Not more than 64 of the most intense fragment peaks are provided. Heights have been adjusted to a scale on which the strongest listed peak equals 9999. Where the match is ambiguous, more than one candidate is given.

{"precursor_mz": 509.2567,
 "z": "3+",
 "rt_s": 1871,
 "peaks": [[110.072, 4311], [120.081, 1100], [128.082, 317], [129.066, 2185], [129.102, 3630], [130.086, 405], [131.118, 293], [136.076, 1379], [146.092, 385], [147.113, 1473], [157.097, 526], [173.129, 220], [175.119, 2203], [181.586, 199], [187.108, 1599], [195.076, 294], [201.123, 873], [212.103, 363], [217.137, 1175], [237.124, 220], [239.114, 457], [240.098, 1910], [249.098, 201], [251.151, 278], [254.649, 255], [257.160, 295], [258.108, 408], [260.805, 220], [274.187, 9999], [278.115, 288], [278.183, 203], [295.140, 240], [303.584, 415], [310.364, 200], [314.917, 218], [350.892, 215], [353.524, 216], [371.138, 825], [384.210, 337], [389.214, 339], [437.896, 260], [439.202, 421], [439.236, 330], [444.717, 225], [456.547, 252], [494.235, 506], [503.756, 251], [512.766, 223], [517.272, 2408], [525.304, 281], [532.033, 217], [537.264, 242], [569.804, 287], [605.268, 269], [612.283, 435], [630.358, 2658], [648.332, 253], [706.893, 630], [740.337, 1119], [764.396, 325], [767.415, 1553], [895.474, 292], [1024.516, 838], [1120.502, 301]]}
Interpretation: QQMLEQHLQDVR as its M+1 isotope
Estimated probability: 90%
Formula: C63H105N21O21S
Explained intensity: 59%
Bonds covered: 8 of 11
Neutral mass: 1524.748 Da (M+1 peak)
Fragment matches: 175.119 y1 +R | 274.187 y2 +V | 389.214 y3 +D | 517.272 y4 +Q | 630.358 y5 +L | 767.415 y6 +H | 384.210 y6 2+ | 895.474 y7 +Q | 1024.516 y8 +E | 512.766 y8 2+ | 257.160 y2-NH3 | 439.236 y7-H2O 2+ | 503.756 y8-H2O 2+ | 239.114 b2-H2O | 240.098 b2-NH3 | 371.138 b3-NH3 | 612.283 b5-H2O | 740.337 b6-H2O | 439.202 b7-H2O 2+ | 251.151 internal HL | 258.108 internal EQ | 494.235 internal HLQD | 110.072 Imm-H

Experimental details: The sample comes from Homo sapiens. Recorded for this sample: strain: primary adipose-derived stem cells; medium: StemPro E8 serum- and albumin-free medium; time: 24 h preconditioning; method: nanoUPLC C18 reversed phase, Q Exactive Plus, positive mode, label-free. The digest was prepared with trypsin. Method used for fragmentation: HCD.